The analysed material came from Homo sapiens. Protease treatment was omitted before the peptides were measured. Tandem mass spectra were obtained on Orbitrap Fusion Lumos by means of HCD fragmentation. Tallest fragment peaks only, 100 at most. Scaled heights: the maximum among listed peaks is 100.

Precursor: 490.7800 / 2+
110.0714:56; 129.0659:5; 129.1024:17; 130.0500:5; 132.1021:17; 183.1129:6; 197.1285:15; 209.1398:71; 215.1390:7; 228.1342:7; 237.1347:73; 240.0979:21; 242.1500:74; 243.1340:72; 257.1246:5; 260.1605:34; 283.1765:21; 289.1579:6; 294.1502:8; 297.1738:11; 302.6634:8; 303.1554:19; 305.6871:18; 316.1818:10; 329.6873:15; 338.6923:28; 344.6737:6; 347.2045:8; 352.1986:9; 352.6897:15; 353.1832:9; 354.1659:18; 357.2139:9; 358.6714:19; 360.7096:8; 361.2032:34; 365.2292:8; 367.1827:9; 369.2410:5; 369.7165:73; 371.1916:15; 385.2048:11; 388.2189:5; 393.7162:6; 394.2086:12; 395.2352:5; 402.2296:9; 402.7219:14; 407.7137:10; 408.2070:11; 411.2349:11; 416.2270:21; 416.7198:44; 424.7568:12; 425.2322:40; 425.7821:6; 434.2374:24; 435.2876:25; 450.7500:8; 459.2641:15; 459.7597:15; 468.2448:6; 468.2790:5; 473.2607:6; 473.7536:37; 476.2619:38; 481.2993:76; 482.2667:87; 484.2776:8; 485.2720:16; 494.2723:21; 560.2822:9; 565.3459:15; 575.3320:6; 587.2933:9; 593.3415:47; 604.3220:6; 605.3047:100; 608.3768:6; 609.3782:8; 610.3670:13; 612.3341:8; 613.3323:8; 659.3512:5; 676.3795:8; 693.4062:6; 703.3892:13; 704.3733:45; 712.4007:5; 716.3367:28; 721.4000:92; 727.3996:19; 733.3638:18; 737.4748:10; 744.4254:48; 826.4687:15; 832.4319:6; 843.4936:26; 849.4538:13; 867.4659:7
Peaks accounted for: y1 +L (132.1021), y2 +Q (260.1605), y3 +Q (388.2189), y6 +KEV (744.4254), y7 +V (843.4936), b2 +HV (237.1347), b3 +K (365.2292), b4 +E (494.2723), b5 +V (593.3415), b5++ (297.1738), b6 +Q (721.4000), b6++ (361.2032), b7 +Q (849.4538), b7++ (425.2322), y2-H2O (242.1500), y2-NH3 (243.1340), y3-NH3 (371.1916), y6-NH3 (727.3996), y7-NH3 (826.4687), b4-H2O (476.2619), b5-H2O (575.3320), b6-H2O (703.3892), b6-NH3 (704.3733), b6-H2O++ (352.1986), b6-NH3++ (352.6897), b7-NH3 (832.4319), b7-H2O++ (416.2270), b7-NH3++ (416.7198), a2 (209.1398), a5 (565.3459), a6 (693.4062), precursor-NH3++ (482.2667), int VQ (228.1342), int QQ (257.1246), int VKE (357.2139), int KEVQ (485.2720), imm. H (110.0714)
Best match: HVKEVQQL [very high, 99%]
Modified residues: none; Molecular formula: C43H73N13O13; Theoretical neutral mass: 979.5451 Da; Explained intensity: 55%; Backbone bonds with an ion: 7 of 7; Protein: Ribosome-binding protein 1 (RRBP1, Q9P2E9); Species: Homo sapiens; Precursor neutral mass: 979.545 Da